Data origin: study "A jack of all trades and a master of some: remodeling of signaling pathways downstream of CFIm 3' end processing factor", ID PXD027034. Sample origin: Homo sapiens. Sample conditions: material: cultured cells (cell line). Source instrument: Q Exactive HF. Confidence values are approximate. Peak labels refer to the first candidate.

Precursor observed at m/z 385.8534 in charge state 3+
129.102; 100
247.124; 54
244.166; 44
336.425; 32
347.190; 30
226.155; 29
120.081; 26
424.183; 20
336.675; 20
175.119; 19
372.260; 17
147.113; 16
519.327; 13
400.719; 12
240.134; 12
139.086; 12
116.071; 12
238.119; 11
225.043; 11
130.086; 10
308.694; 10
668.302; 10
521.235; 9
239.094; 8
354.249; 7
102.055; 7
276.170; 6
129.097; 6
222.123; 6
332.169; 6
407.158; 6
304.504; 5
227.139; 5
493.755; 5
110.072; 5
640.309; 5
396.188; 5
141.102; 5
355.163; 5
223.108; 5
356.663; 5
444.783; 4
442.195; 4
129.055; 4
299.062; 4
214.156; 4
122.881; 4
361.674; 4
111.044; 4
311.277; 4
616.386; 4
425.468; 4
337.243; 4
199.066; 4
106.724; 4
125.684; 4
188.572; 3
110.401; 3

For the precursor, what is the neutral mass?
Using (m/z − 1.00728) × 3, the mass is 1154.538 Da.

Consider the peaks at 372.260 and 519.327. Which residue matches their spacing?
They sit 147.067 apart, and that matches phenylalanine (F) (residue mass 147.068).

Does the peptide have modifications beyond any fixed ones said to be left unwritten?
Yes, the peptide has phosphorylation on S4.

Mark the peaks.
y1-H2O at 129.102, y2 at 244.166, y2-H2O at 226.155, Imm-F at 120.081, y3 at 372.260, y1 at 147.113, y4 at 519.327, y7-H3PO4²⁺ at 400.719, b2-H2O at 240.134, y1-NH3 at 130.086, y5²⁺ at 308.694, y3-H2O at 354.249, a1 at 102.055, y2-NH3 at 227.139, b3-H2O at 355.163, b4-H3PO4 at 442.195, y5 at 616.386

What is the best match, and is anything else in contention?
EKDS[Phospho]PFKPK
ID confidence: 0.99

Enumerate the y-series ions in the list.
y1, y2, y3, y4 and y5.

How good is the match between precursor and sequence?
The m/z should be 385.8530 in theory, so the error is +0.9 ppm.